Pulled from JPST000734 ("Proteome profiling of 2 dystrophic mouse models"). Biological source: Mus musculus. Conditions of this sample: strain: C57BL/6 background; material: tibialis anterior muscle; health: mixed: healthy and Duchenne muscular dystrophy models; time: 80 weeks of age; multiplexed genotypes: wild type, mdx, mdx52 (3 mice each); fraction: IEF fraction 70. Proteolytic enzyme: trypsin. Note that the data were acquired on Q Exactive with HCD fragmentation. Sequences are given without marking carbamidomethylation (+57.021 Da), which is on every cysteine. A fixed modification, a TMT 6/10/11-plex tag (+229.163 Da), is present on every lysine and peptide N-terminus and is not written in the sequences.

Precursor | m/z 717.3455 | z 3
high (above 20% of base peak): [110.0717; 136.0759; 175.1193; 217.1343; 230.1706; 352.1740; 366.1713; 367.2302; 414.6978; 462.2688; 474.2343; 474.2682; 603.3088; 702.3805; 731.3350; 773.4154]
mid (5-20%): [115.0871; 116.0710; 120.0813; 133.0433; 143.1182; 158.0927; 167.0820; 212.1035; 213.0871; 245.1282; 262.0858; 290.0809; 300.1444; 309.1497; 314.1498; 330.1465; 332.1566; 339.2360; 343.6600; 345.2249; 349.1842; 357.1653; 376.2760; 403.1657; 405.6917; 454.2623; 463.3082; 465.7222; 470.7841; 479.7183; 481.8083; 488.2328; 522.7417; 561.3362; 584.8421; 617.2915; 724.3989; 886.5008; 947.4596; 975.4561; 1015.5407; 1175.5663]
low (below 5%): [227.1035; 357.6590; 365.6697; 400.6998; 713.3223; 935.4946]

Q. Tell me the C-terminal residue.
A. R, arginine.

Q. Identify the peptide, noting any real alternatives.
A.
* HSM[Dioxidation]NPFCEIAVEEAVR, probability 0.90

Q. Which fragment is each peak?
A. 110.0717: imm(H) | 120.0813: imm(F) | 133.0433: imm(C(cam)) | 158.0927: y1-17 | 175.1193: y1 | 212.1035: int NP | 217.1343: int PF-28 | 230.1706: cleaved tag | 245.1282: int PF | 262.0858: int CE-28 | 290.0809: int CE | 300.1444: b3-18(2+) | 309.1497: b3(2+) | 339.2360: a1 | 345.2249: y3 | 357.1653: b4-18(2+) | 357.6590: b4-17(2+) | 366.1713: b4(2+) | 367.2302: b1 | 403.1657: int CEI | 405.6917: b5-18(2+) | 414.6978: b5(2+) | 454.2623: b2 | 474.2682: y4 | 479.7183: b6-17(2+) | 488.2328: b6(2+) | 603.3088: y5 | 617.2915: b3 | 702.3805: y6 | 713.3223: b4-18 | 731.3350: b4 | 773.4154: y7 | 886.5008: y8 | 947.4596: a6 | 975.4561: b6 | 1015.5407: y9 | 1175.5663: y10